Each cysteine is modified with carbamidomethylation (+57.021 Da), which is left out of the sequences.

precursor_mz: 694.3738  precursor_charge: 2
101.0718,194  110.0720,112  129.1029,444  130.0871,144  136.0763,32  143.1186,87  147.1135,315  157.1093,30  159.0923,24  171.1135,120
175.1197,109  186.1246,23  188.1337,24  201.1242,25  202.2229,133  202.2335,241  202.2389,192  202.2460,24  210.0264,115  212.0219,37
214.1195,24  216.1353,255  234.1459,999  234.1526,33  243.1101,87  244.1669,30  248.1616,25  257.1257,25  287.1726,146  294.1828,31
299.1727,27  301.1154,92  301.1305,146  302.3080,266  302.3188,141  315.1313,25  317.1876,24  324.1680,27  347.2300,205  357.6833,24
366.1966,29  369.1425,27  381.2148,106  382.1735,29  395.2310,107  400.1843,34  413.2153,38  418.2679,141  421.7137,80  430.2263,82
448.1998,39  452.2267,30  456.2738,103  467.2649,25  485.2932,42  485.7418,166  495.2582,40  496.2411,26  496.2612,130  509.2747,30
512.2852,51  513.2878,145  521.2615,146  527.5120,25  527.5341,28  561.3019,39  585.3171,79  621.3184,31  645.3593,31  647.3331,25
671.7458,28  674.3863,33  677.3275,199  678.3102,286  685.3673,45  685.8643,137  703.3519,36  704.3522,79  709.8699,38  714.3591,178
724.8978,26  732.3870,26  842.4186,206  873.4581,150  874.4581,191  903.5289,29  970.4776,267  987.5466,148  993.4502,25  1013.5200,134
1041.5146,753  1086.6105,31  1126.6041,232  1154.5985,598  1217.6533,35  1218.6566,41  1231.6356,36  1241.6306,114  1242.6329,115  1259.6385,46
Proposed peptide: RLWEEQQAISK
Posterior probability: 99%
Other contenders: n/a
Modifications: none
Molecular formula: C61H98N18O19
Theoretical neutral mass: 1386.7256 Da
Precursor error: +5.4 ppm
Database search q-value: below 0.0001
Protein: Glucosidase 2 subunit beta (PRKCSH, Q28034)
Protein's organism: Bos taurus
Precursor neutral mass: 1386.733 Da
Annotated peaks: imm(Q) = 101.0718; y1-H2O = 129.1029; y1-NH3 = 130.0871; y1 = 147.1135; imm(W) = 159.0923; int(IS) = 201.1242; y2-H2O = 216.1353; y2 = 234.1459; int(QQ) = 257.1257; y3 = 347.2300; b5^2+ = 357.6833; y4 = 418.2679; b6^2+ = 421.7137; b3 = 456.2738; b7^2+ = 485.7418; b8^2+ = 521.2615; b4 = 585.3171; b10^2+ = 621.3184; y6 = 674.3863; precursor-H2O^2+ = 685.3673; precursor-NH3^2+ = 685.8643; b5 = 714.3591; b6 = 842.4186; b7 = 970.4776; a8 = 1013.5200; b8 = 1041.5146; a9 = 1126.6041; b9 = 1154.5985; y10 = 1231.6356; b10 = 1241.6306; b10 13C = 1242.6329

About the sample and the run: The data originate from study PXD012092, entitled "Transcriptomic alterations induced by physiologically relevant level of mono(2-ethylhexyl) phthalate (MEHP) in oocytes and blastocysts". Species: Bos taurus. The study tests whether a physiologically relevant residual level of MEHP (20 nM) during in vitro maturation of bovine oocytes alters the oocytes and the blastocysts derived from them. The oocytes were matured with or without MEHP for 22 h, and a feasibility proteomic comparison was made on pools of 200 mature oocytes per group (control and MEHP). Experimental condition: material: in vitro matured oocytes (pool of 200). The digestion used trypsin. Run on Q Exactive.